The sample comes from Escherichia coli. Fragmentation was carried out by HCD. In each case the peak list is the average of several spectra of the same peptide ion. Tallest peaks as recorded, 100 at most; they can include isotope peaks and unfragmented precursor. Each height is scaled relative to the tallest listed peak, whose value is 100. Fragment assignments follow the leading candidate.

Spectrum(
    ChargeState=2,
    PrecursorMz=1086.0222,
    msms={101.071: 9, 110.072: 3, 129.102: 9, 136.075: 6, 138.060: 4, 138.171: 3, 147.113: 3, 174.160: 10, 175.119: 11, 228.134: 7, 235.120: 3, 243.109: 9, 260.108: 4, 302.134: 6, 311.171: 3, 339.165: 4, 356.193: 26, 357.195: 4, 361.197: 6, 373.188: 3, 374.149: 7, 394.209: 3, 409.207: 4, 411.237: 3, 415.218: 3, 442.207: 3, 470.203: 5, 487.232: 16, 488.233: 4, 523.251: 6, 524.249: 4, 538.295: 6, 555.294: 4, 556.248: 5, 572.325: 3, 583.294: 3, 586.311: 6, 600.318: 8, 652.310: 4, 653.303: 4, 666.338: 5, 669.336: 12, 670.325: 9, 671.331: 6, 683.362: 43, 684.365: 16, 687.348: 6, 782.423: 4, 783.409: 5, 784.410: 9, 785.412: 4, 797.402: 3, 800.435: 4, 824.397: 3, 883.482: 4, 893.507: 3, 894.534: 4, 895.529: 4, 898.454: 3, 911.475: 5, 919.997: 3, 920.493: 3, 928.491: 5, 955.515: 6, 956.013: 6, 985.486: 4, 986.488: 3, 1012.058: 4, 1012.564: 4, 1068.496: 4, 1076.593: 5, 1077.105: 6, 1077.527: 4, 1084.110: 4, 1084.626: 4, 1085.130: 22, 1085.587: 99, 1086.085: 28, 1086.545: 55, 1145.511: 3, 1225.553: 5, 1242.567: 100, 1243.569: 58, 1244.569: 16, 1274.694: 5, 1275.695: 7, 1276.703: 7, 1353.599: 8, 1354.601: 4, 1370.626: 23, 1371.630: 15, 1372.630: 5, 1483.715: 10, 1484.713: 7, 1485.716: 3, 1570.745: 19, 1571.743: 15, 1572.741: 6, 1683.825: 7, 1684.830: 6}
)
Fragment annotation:
101.071,imm. Q
175.119,y1+
260.108,int. QM
339.165,b3-H2O+
361.197,y2+
373.188,int. QML
470.203,b4-H2O+
583.294,b5-H2O+
586.311,y4+
666.338,y5-NH3+
670.325,b6-H2O+
671.331,b6-H2O+ iso1
683.362,y5+
684.365,y5+ iso1
783.409,b7-H2O+
784.410,y6+
785.412,y6+ iso1
898.454,y7+
985.486,y8+
986.488,y8+ iso1
1145.511,y9+
1242.567,y10+
1243.569,y10+ iso1
1244.569,y10+ iso2
1353.599,y11-NH3+
1354.601,y11-NH3+ iso1
1370.626,y11+
1371.630,y11+ iso1
1372.630,y11+ iso2
1483.715,y12+
1484.713,y12+ iso1
1485.716,y12+ iso2
1570.745,y13+
1571.743,y13+ iso1
1572.741,y13+ iso2
1683.825,y14+
1684.830,y14+ iso1
Top candidate: LN[Deamidated]QMLSLQPC[Carbamidomethyl]SNTPPQWR
Reliability: fairly high
Mods: deamidation on N2 and carbamidomethylation on C10
Formula: C93H147N27O29S2
Explained intensity: 47%
Species: Escherichia coli
Order not shown by the fragments: L1-M4, P15-Q16